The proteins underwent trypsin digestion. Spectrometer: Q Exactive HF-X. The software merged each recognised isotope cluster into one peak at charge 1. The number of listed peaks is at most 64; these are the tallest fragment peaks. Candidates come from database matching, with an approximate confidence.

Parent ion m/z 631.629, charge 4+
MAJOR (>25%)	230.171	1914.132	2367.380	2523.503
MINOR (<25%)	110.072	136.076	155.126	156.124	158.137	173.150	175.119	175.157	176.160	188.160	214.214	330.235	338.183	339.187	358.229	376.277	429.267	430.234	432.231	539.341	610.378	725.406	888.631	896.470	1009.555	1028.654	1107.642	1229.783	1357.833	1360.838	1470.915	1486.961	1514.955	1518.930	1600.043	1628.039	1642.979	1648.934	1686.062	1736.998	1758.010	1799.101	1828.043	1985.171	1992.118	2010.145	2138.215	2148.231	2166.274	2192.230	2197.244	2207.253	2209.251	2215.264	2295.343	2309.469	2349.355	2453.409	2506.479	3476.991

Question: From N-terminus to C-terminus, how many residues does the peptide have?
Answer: A total of 14 residues.

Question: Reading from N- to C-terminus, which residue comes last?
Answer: Lysine, written K.

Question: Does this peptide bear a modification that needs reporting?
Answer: Reportable modification: yes; a TMT 6/10/11-plex tag on the N-terminus, a TMT 6/10/11-plex tag on K4, a TMT 6/10/11-plex tag on K6 and a TMT 6/10/11-plex tag on K14.

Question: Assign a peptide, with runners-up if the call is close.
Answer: (+229.16)-QALK(+229.16)EK(+229.16)ELGNDAYK(+229.16)
Reliability: 99%

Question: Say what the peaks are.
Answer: 136.08 (Y immonium), 230.17 (whole tag), 330.24 (a1), 358.23 (b1), 376.28 (y1), 429.27 (b2), 539.34 (y2), 610.38 (y3), 725.41 (y4), 896.47 (y6), 1009.56 (y7), 1028.65 (b5), 1486.96 (a7), 1514.96 (b7), 1600.04 (a8), 1628.04 (b8), 1799.10 (b10), 1914.13 (b11), 1985.17 (b12), 2148.23 (b13), 2166.27 (y13), 2523.50 (precursor)

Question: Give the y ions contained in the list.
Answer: y1, y2, y3, y4, y6, y7 and y13.

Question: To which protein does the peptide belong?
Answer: Stress-induced-phosphoprotein 1 (STIP1, P31948), residues 224 to 237.